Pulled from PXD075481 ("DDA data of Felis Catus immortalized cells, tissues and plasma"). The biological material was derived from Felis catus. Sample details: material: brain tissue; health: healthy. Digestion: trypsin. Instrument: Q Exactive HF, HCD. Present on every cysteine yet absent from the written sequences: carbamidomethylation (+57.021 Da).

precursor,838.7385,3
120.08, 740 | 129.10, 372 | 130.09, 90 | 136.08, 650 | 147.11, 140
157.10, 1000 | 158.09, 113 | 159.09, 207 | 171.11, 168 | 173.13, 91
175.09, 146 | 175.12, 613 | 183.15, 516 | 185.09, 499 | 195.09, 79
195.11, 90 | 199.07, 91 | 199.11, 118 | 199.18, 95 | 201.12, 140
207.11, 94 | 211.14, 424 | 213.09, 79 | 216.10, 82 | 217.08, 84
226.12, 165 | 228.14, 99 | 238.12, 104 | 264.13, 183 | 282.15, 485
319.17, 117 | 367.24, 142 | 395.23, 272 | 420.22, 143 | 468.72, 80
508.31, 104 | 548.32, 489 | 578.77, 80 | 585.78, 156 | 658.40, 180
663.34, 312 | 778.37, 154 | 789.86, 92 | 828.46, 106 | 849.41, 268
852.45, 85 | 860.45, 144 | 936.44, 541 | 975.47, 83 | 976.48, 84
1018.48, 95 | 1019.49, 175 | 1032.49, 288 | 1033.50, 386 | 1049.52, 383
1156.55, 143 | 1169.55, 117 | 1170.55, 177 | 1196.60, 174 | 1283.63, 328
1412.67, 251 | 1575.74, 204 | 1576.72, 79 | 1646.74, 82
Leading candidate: SPPLIGSESAYESFLSADDKTSGR [0.99]
Modifications: none | Calculated monoisotopic mass: 2513.1922 Da | Taxon: Felis catus | Order not fixed by the main ion series: S1-P2, G6-A10, S22-G23
Ions assigned: 120.08 -> F immonium, 136.08 -> Y immonium, 157.10 -> a2, 158.09 -> y1-17, 171.11 -> IG internal, 173.13 -> LS-28 internal, 175.12 -> y1, 183.15 -> PL-28 internal, 185.09 -> b2, 195.11 -> PP internal, 199.07 -> SE-18 internal, 201.12 -> LS internal, 211.14 -> PL internal, 217.08 -> SE internal, 264.13 -> b3-18, 282.15 -> b3, 319.17 -> y3, 367.24 -> a4, 395.23 -> b4, 420.22 -> y4, 468.72 -> y9^2+, 508.31 -> b5, 548.32 -> y5, 663.34 -> y6, 778.37 -> y7, 849.41 -> y8, 936.44 -> y9, 1032.49 -> y10-17, 1049.52 -> y10, 1156.55 -> y22-18^2+, 1170.55 -> b23^2+, 1196.60 -> y11, 1283.63 -> y12, 1412.67 -> y13, 1575.74 -> y14